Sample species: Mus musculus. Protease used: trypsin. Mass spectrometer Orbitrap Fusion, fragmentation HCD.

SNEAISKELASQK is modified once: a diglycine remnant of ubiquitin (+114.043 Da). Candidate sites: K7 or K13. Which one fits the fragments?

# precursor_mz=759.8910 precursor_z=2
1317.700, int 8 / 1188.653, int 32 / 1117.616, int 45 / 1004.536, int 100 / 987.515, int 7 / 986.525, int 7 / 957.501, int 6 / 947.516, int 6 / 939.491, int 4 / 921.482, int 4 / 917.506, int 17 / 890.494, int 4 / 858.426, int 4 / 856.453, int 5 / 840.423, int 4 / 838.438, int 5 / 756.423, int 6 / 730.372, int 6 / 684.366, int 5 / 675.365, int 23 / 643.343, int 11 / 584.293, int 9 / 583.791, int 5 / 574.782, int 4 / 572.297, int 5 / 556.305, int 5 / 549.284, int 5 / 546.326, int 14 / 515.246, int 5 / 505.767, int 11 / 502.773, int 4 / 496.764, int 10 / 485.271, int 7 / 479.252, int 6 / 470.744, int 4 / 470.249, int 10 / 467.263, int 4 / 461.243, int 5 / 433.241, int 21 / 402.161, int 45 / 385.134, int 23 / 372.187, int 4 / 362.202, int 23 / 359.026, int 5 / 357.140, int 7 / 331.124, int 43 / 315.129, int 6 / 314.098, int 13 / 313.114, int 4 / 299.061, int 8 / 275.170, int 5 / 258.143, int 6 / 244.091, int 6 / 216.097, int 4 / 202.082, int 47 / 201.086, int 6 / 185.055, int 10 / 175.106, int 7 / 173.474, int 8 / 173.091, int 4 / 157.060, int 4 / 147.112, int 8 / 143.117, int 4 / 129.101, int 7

Placement on K7 fits y3 at 362.202, y4 at 433.241 and y6 at 675.365; placement on K13 does not. K7 bears the modification, and the peptide is SNEAISK[GG]ELASQK.

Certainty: 0.99
Marked peaks:
147.112 → y1
275.170 → y2
362.202 → y3
433.241 → y4
546.326 → y5
675.365 → y6
917.506 → y7
1004.536 → y8
502.773 → y8 2+
1117.616 → y9
1188.653 → y10
1317.700 → y11
202.082 → b2
331.124 → b3
402.161 → b4
515.246 → b5
129.101 → y1-H2O
258.143 → y2-NH3
986.525 → y8-H2O
987.515 → y8-NH3
185.055 → b2-NH3
313.114 → b3-H2O
314.098 → b3-NH3
385.134 → b4-NH3
173.091 → int. EA-CO
201.086 → int. EA
216.097 → int. SQ
244.091 → int. NE
315.129 → int. NEA
372.187 → int. K[GG]E
467.263 → int. K[GG]EL-H2O
485.271 → int. K[GG]EL
556.305 → int. K[GG]ELA